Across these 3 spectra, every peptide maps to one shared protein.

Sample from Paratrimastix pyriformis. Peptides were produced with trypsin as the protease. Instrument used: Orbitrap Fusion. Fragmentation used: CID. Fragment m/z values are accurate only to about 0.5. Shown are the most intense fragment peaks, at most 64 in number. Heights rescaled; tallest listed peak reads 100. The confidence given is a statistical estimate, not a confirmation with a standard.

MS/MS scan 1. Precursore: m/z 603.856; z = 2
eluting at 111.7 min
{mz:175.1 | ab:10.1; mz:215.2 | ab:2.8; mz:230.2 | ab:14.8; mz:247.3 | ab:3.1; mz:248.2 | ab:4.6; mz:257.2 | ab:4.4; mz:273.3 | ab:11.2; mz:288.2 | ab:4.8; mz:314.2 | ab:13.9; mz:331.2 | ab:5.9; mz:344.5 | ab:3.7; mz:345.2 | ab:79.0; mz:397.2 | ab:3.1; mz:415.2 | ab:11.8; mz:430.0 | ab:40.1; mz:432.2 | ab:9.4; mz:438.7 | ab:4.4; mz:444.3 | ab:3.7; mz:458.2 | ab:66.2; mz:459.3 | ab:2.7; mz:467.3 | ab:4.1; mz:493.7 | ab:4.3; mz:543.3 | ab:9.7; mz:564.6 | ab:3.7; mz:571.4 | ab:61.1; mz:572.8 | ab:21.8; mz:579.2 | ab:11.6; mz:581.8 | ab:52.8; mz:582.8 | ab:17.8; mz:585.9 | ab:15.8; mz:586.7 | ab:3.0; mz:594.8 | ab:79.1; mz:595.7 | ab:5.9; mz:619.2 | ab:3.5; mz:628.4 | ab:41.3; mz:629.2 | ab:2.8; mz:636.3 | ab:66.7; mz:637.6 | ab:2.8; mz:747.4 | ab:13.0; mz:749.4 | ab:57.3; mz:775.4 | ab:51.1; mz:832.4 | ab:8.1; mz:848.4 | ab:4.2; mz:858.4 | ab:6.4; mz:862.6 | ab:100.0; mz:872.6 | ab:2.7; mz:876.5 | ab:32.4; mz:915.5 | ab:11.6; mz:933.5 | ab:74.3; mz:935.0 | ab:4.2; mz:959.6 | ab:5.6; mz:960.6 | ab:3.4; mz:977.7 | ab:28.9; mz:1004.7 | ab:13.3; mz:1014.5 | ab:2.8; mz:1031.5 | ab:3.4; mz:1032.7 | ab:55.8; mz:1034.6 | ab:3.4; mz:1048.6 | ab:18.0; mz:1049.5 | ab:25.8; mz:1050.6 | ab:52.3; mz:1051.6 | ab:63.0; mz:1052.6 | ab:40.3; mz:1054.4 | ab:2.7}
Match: [+229.1629]-DLLGFTGVR
How sure: high, 99%
Assignments:
{mz:175.1 | ab:10.1 | ion:y1; mz:215.2 | ab:2.8 | ion:none; mz:230.2 | ab:14.8 | ion:none; mz:247.3 | ab:3.1 | ion:none; mz:248.2 | ab:4.6 | ion:none; mz:257.2 | ab:4.4 | ion:y2-NH3; mz:273.3 | ab:11.2 | ion:none; mz:288.2 | ab:4.8 | ion:none; mz:314.2 | ab:13.9 | ion:y3-NH3; mz:331.2 | ab:5.9 | ion:y3; mz:344.5 | ab:3.7 | ion:none; mz:345.2 | ab:79.0 | ion:b1; mz:397.2 | ab:3.1 | ion:none; mz:415.2 | ab:11.8 | ion:y4-NH3; mz:430.0 | ab:40.1 | ion:none; mz:432.2 | ab:9.4 | ion:y4; mz:438.7 | ab:4.4 | ion:none; mz:444.3 | ab:3.7 | ion:none; mz:458.2 | ab:66.2 | ion:b2; mz:459.3 | ab:2.7 | ion:b2 isotope; mz:467.3 | ab:4.1 | ion:none; mz:493.7 | ab:4.3 | ion:none; mz:543.3 | ab:9.7 | ion:a3; mz:564.6 | ab:3.7 | ion:none; mz:571.4 | ab:61.1 | ion:b3; mz:572.8 | ab:21.8 | ion:none; mz:579.2 | ab:11.6 | ion:y5; mz:581.8 | ab:52.8 | ion:none; mz:582.8 | ab:17.8 | ion:none; mz:585.9 | ab:15.8 | ion:none; mz:586.7 | ab:3.0 | ion:none; mz:594.8 | ab:79.1 | ion:precursor-H2O 2+; mz:595.7 | ab:5.9 | ion:none; mz:619.2 | ab:3.5 | ion:y6-NH3; mz:628.4 | ab:41.3 | ion:b4; mz:629.2 | ab:2.8 | ion:b4 isotope; mz:636.3 | ab:66.7 | ion:y6; mz:637.6 | ab:2.8 | ion:none; mz:747.4 | ab:13.0 | ion:none; mz:749.4 | ab:57.3 | ion:y7; mz:775.4 | ab:51.1 | ion:b5; mz:832.4 | ab:8.1 | ion:none; mz:848.4 | ab:4.2 | ion:none; mz:858.4 | ab:6.4 | ion:none; mz:862.6 | ab:100.0 | ion:y8; mz:872.6 | ab:2.7 | ion:none; mz:876.5 | ab:32.4 | ion:b6; mz:915.5 | ab:11.6 | ion:b7-H2O; mz:933.5 | ab:74.3 | ion:b7; mz:935.0 | ab:4.2 | ion:none; mz:959.6 | ab:5.6 | ion:none; mz:960.6 | ab:3.4 | ion:none; mz:977.7 | ab:28.9 | ion:none; mz:1004.7 | ab:13.3 | ion:none; mz:1014.5 | ab:2.8 | ion:b8-H2O; mz:1031.5 | ab:3.4 | ion:none; mz:1032.7 | ab:55.8 | ion:b8; mz:1034.6 | ab:3.4 | ion:none; mz:1048.6 | ab:18.0 | ion:none; mz:1049.5 | ab:25.8 | ion:none; mz:1050.6 | ab:52.3 | ion:none; mz:1051.6 | ab:63.0 | ion:none; mz:1052.6 | ab:40.3 | ion:none; mz:1054.4 | ab:2.7 | ion:none}

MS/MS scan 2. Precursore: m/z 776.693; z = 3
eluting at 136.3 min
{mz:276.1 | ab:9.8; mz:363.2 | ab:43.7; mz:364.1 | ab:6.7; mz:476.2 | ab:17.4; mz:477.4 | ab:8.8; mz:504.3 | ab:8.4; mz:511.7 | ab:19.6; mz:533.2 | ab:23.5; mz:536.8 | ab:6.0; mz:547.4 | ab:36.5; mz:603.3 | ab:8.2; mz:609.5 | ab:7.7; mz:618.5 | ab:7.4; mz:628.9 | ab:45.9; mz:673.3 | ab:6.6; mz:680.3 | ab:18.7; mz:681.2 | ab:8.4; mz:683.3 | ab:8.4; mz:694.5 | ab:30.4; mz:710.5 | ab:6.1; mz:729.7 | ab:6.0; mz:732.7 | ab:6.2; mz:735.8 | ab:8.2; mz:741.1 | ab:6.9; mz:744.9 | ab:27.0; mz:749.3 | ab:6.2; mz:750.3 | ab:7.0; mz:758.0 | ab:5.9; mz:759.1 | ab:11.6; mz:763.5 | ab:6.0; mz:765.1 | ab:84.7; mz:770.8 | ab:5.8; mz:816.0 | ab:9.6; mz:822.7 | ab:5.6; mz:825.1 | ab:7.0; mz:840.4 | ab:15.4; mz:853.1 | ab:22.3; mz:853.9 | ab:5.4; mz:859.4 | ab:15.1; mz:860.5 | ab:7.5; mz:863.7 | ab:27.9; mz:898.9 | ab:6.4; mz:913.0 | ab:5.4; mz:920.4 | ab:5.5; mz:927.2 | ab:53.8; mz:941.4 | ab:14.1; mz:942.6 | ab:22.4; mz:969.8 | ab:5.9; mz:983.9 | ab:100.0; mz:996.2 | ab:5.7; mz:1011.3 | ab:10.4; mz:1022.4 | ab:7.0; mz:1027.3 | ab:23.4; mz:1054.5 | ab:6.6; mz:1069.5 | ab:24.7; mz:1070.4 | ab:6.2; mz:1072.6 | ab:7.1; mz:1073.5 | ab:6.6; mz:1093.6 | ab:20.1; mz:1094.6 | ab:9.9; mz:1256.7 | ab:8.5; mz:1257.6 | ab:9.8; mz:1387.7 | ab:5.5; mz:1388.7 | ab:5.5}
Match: [+229.1629]-ENAWEYAYMTC[+57.0215]FGISTR
How sure: high, 99%
Assignments:
{mz:276.1 | ab:9.8 | ion:y2; mz:363.2 | ab:43.7 | ion:y3; mz:364.1 | ab:6.7 | ion:y3 isotope; mz:476.2 | ab:17.4 | ion:y4; mz:477.4 | ab:8.8 | ion:none; mz:504.3 | ab:8.4 | ion:none; mz:511.7 | ab:19.6 | ion:b6 2+; mz:533.2 | ab:23.5 | ion:y5; mz:536.8 | ab:6.0 | ion:y9 2+; mz:547.4 | ab:36.5 | ion:b7 2+; mz:603.3 | ab:8.2 | ion:none; mz:609.5 | ab:7.7 | ion:none; mz:618.5 | ab:7.4 | ion:y10 2+; mz:628.9 | ab:45.9 | ion:b8 2+; mz:673.3 | ab:6.6 | ion:none; mz:680.3 | ab:18.7 | ion:y6; mz:681.2 | ab:8.4 | ion:y6 isotope; mz:683.3 | ab:8.4 | ion:none; mz:694.5 | ab:30.4 | ion:b9 2+; mz:710.5 | ab:6.1 | ion:none; mz:729.7 | ab:6.0 | ion:none; mz:732.7 | ab:6.2 | ion:none; mz:735.8 | ab:8.2 | ion:y12 2+ or b10-H2O 2+; mz:741.1 | ab:6.9 | ion:none; mz:744.9 | ab:27.0 | ion:b10 2+; mz:749.3 | ab:6.2 | ion:none; mz:750.3 | ab:7.0 | ion:none; mz:758.0 | ab:5.9 | ion:none; mz:759.1 | ab:11.6 | ion:none; mz:763.5 | ab:6.0 | ion:none; mz:765.1 | ab:84.7 | ion:none; mz:770.8 | ab:5.8 | ion:precursor-H2O 3+; mz:816.0 | ab:9.6 | ion:b11-H2O 2+; mz:822.7 | ab:5.6 | ion:none; mz:825.1 | ab:7.0 | ion:b11 2+; mz:840.4 | ab:15.4 | ion:y7; mz:853.1 | ab:22.3 | ion:none; mz:853.9 | ab:5.4 | ion:none; mz:859.4 | ab:15.1 | ion:b5; mz:860.5 | ab:7.5 | ion:b5 isotope; mz:863.7 | ab:27.9 | ion:none; mz:898.9 | ab:6.4 | ion:none; mz:913.0 | ab:5.4 | ion:none; mz:920.4 | ab:5.5 | ion:none; mz:927.2 | ab:53.8 | ion:b13 2+; mz:941.4 | ab:14.1 | ion:y8; mz:942.6 | ab:22.4 | ion:none; mz:969.8 | ab:5.9 | ion:none; mz:983.9 | ab:100.0 | ion:b14 2+; mz:996.2 | ab:5.7 | ion:none; mz:1011.3 | ab:10.4 | ion:none; mz:1022.4 | ab:7.0 | ion:b6; mz:1027.3 | ab:23.4 | ion:b15 2+; mz:1054.5 | ab:6.6 | ion:y9-H2O; mz:1069.5 | ab:24.7 | ion:none; mz:1070.4 | ab:6.2 | ion:none; mz:1072.6 | ab:7.1 | ion:y9; mz:1073.5 | ab:6.6 | ion:none; mz:1093.6 | ab:20.1 | ion:b7; mz:1094.6 | ab:9.9 | ion:b7 isotope; mz:1256.7 | ab:8.5 | ion:b8; mz:1257.6 | ab:9.8 | ion:none; mz:1387.7 | ab:5.5 | ion:b9; mz:1388.7 | ab:5.5 | ion:b9 isotope}

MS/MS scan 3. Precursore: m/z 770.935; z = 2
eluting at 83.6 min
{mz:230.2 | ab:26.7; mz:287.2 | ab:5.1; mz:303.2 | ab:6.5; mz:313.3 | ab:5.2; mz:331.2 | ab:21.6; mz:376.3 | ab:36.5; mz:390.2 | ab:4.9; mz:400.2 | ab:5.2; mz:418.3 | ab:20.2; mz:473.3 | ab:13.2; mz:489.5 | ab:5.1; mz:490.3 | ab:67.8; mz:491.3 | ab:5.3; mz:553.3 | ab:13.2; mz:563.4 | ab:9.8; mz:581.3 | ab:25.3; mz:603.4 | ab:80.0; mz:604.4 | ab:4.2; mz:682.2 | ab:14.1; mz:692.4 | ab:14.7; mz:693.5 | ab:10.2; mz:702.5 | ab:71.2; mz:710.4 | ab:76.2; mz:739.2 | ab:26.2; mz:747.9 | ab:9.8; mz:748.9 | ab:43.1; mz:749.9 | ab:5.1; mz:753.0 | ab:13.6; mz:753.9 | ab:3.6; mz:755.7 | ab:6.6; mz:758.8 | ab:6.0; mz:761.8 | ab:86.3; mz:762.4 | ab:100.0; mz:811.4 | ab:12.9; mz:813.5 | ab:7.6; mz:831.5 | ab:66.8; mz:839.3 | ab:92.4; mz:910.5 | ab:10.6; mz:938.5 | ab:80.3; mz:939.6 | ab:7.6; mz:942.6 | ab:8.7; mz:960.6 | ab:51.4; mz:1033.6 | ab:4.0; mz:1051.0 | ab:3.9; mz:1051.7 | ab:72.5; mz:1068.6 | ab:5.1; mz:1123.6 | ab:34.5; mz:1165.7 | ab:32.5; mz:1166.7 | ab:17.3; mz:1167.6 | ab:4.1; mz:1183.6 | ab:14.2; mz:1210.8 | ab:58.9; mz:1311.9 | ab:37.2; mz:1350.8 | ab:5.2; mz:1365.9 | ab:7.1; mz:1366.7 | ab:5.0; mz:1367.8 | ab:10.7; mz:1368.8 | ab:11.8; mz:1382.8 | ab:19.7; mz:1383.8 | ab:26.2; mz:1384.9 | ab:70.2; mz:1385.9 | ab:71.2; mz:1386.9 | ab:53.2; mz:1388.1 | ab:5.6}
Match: [+229.1629]-TSYEEVINK[+229.1629]
How sure: high, 99%
Assignments:
{mz:230.2 | ab:26.7 | ion:none; mz:287.2 | ab:5.1 | ion:none; mz:303.2 | ab:6.5 | ion:a1; mz:313.3 | ab:5.2 | ion:none; mz:331.2 | ab:21.6 | ion:b1; mz:376.3 | ab:36.5 | ion:y1; mz:390.2 | ab:4.9 | ion:a2; mz:400.2 | ab:5.2 | ion:b2-H2O; mz:418.3 | ab:20.2 | ion:b2; mz:473.3 | ab:13.2 | ion:y2-NH3; mz:489.5 | ab:5.1 | ion:none; mz:490.3 | ab:67.8 | ion:y2; mz:491.3 | ab:5.3 | ion:y2 isotope; mz:553.3 | ab:13.2 | ion:a3; mz:563.4 | ab:9.8 | ion:b3-H2O; mz:581.3 | ab:25.3 | ion:b3; mz:603.4 | ab:80.0 | ion:y3; mz:604.4 | ab:4.2 | ion:y3 isotope; mz:682.2 | ab:14.1 | ion:none; mz:692.4 | ab:14.7 | ion:b4-H2O; mz:693.5 | ab:10.2 | ion:none; mz:702.5 | ab:71.2 | ion:y4; mz:710.4 | ab:76.2 | ion:b4; mz:739.2 | ab:26.2 | ion:none; mz:747.9 | ab:9.8 | ion:none; mz:748.9 | ab:43.1 | ion:none; mz:749.9 | ab:5.1 | ion:none; mz:753.0 | ab:13.6 | ion:none; mz:753.9 | ab:3.6 | ion:none; mz:755.7 | ab:6.6 | ion:none; mz:758.8 | ab:6.0 | ion:none; mz:761.8 | ab:86.3 | ion:none; mz:762.4 | ab:100.0 | ion:precursor-H2O 2+; mz:811.4 | ab:12.9 | ion:a5; mz:813.5 | ab:7.6 | ion:y5-H2O; mz:831.5 | ab:66.8 | ion:y5; mz:839.3 | ab:92.4 | ion:b5; mz:910.5 | ab:10.6 | ion:a6; mz:938.5 | ab:80.3 | ion:b6; mz:939.6 | ab:7.6 | ion:b6 isotope; mz:942.6 | ab:8.7 | ion:y6-H2O; mz:960.6 | ab:51.4 | ion:y6; mz:1033.6 | ab:4.0 | ion:b7-H2O; mz:1051.0 | ab:3.9 | ion:none; mz:1051.7 | ab:72.5 | ion:none; mz:1068.6 | ab:5.1 | ion:none; mz:1123.6 | ab:34.5 | ion:y7; mz:1165.7 | ab:32.5 | ion:b8; mz:1166.7 | ab:17.3 | ion:b8 isotope; mz:1167.6 | ab:4.1 | ion:none; mz:1183.6 | ab:14.2 | ion:none; mz:1210.8 | ab:58.9 | ion:y8; mz:1311.9 | ab:37.2 | ion:none; mz:1350.8 | ab:5.2 | ion:none; mz:1365.9 | ab:7.1 | ion:none; mz:1366.7 | ab:5.0 | ion:none; mz:1367.8 | ab:10.7 | ion:none; mz:1368.8 | ab:11.8 | ion:none; mz:1382.8 | ab:19.7 | ion:none; mz:1383.8 | ab:26.2 | ion:none; mz:1384.9 | ab:70.2 | ion:none; mz:1385.9 | ab:71.2 | ion:none; mz:1386.9 | ab:53.2 | ion:none; mz:1388.1 | ab:5.6 | ion:none}

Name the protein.
proline--tRNA ligase (PAPYR_8004, A0ABQ8UBN1).

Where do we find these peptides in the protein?
DLLGFTGVR (273-281), ENAWEYAYMTCFGISTR (333-349), TSYEEVINK (386-394).

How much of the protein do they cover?
They account for 35 of the protein's 570 residues (6%).